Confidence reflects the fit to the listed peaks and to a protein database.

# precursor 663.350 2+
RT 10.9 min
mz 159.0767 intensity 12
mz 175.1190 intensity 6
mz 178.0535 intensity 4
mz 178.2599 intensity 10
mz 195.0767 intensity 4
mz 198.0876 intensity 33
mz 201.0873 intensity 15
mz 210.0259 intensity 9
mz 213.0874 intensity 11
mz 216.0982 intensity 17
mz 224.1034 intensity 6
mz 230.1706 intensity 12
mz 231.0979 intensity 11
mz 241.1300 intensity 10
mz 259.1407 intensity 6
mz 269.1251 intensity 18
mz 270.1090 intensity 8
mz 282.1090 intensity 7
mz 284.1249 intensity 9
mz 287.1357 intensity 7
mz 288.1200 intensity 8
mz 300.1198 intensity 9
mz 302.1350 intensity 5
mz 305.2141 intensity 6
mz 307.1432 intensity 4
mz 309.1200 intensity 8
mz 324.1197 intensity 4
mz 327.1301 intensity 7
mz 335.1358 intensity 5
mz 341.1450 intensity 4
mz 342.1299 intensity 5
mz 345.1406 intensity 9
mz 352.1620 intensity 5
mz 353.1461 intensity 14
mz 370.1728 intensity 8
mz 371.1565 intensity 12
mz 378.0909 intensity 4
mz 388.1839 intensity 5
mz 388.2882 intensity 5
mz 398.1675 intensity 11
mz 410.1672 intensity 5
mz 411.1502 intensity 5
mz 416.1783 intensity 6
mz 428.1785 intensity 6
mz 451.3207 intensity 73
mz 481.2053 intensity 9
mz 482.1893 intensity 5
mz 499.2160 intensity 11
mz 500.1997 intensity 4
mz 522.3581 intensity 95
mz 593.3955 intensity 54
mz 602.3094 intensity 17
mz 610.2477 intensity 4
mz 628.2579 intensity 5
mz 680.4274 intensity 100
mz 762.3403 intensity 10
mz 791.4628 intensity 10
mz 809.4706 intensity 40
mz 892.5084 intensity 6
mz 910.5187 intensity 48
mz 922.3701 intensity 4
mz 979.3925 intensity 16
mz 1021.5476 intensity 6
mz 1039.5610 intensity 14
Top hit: AGSAETESAAK(+304.21)
Conf.: 0.99
Formula: C48[13C]7H93N13[15N]2O22
Bond coverage: 8 of 10
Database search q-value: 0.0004
Neutral mass: 1324.685 Da
Residues the ladder does not order: A1-S3
Ion assignments:
159.08	internal-SA
198.09	b3-H2O
201.09	internal-AE
213.09	internal-ET-H2O
216.10	b3
231.10	internal-ET
259.14	a4
269.13	b4-H2O
270.11	internal-SAE-H2O
284.12	internal-AET-H2O
287.14	b4
288.12	internal-SAE
302.14	internal-AET
305.21	intact tag
345.14	internal-GSAE
388.18	a5
398.17	b5-H2O
416.18	b5
451.32	y1
499.22	b6-H2O
522.36	y2
593.40	y3
628.26	b7-H2O
680.43	y4
791.46	y5-H2O
809.47	y5
892.51	y6-H2O
910.52	y6
1021.55	y7-H2O
1039.56	y7

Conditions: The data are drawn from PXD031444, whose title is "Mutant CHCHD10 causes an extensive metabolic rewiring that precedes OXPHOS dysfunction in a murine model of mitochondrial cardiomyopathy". The biological source of the sample is Mus musculus. Conditions of this sample: material: heart. The enzyme used for digestion was trypsin. Instrument: Orbitrap Fusion Lumos, HCD.